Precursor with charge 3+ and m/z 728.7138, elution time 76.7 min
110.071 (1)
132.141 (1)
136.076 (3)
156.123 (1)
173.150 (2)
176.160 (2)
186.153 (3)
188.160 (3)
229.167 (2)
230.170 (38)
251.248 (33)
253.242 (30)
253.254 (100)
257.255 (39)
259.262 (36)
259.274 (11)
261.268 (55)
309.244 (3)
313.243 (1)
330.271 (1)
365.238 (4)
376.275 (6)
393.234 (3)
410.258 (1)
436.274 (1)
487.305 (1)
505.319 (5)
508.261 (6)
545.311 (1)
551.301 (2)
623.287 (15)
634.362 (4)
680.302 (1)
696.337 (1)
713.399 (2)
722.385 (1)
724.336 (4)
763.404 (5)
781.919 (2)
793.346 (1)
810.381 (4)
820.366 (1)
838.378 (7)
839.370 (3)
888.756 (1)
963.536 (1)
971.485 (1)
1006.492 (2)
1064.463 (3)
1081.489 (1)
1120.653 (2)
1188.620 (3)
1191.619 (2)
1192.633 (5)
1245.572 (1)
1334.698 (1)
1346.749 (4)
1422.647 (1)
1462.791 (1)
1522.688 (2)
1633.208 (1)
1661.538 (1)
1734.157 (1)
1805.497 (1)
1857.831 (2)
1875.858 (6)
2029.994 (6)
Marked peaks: [(376.275, "y1"), (505.319, "y2"), (634.362, "y3"), (763.404, "y4"), (1120.653, "y5"), (1346.749, "y7"), (393.234, "b1"), (508.261, "b2"), (623.287, "b3"), (724.336, "b4"), (838.378, "b5"), (487.305, "y2-H2O"), (722.385, "y8-NH3^2+"), (820.366, "b5-H2O"), (365.238, "a1"), (696.337, "a4"), (810.381, "a5"), (136.076, "imm. Y"), (230.170, "cleaved tag")]
Peptide call: [TMT6plex]-YDDTNPEK[TMT6plex]EEEK[TMT6plex] (near certain)
Modified residues: a TMT 6/10/11-plex tag on the N-terminus, a TMT 6/10/11-plex tag on K8 and a TMT 6/10/11-plex tag on K12
Elemental formula: C86[13C]12H153N18[15N]3O34
Calculated monoisotopic mass: 2183.1202 Da
Mass error: -0.3 ppm
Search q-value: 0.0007
Species: Mytilus galloprovincialis
Neutral mass: 2183.120 Da

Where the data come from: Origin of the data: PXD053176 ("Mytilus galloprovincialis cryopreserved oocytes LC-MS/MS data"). Sample: Mytilus galloprovincialis. Sample conditions: material: oocytes; multiplexed conditions: seawater control, DMSO 1.5 M, ethylene glycol 1.5 M, each cryoprotectant with flash freezing or monitored slow freezing; fraction: 1. The proteins underwent trypsin digestion. The peptides were measured on LTQ Orbitrap Elite.